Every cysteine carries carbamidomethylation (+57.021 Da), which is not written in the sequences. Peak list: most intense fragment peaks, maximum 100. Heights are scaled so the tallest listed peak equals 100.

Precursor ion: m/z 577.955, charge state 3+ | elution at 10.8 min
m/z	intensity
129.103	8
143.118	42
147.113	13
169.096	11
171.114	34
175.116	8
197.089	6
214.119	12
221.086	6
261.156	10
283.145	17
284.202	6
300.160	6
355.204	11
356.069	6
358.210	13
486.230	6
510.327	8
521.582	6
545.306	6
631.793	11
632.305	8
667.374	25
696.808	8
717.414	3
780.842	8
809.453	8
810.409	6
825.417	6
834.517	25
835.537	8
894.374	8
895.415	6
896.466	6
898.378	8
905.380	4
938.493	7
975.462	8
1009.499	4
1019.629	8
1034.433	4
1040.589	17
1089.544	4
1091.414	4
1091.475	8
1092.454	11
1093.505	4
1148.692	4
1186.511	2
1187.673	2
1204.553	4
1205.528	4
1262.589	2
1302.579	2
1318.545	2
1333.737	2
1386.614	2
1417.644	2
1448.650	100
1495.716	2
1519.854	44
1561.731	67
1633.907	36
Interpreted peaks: y1-H2O at 129.103 | a2 at 143.118 | y1 at 147.113 | b2 at 171.114 | y2 at 261.156 | b3 at 284.202 | y3 at 358.210 | y12++ at 631.793 | y9 at 975.462 | y12 at 1262.589 | y14 at 1448.650 | y15 at 1561.731
Best hit: GILGEASETGEKSDPNK
Posterior probability: 90%
PTMs: none; Molecular formula: C71H118N20O30; Intensity explained: 42%; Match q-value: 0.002

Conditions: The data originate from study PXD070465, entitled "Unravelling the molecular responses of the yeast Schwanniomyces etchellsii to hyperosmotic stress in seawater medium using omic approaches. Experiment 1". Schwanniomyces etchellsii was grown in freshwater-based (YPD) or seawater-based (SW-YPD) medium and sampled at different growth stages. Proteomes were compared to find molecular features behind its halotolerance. Recorded for this sample: organism: Schwanniomyces etchellsii; strain: CECT 11406; material: yeast cells. Digestion: trypsin. These spectra were measured on TripleTOF 6600+.